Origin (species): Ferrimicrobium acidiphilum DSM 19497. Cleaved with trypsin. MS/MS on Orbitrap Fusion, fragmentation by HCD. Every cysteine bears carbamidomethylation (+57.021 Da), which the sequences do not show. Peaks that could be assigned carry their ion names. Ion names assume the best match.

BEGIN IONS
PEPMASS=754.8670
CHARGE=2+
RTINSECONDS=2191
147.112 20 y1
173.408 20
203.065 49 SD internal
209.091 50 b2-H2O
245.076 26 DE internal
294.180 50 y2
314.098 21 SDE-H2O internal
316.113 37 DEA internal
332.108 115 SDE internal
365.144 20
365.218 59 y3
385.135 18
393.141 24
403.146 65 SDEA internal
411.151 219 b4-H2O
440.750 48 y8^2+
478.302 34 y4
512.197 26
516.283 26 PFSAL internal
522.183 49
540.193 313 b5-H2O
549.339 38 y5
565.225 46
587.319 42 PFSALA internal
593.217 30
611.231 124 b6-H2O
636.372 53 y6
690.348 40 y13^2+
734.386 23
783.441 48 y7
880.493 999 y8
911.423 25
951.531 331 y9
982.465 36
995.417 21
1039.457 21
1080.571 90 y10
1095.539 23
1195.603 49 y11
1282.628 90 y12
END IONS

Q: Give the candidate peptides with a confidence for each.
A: EPSDEAPFSALAFK [99%]

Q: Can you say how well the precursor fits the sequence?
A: The calculated m/z comes out at 754.8670, for an error of 0.0 ppm.

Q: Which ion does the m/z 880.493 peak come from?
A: m/z 880.493 is y8: the last 8 residues (PFSALAFK), charge 1+.

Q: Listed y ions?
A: y1, y2, y3, y4, y5, y6, y7, y8, y9, y10, y11, y12 and y13.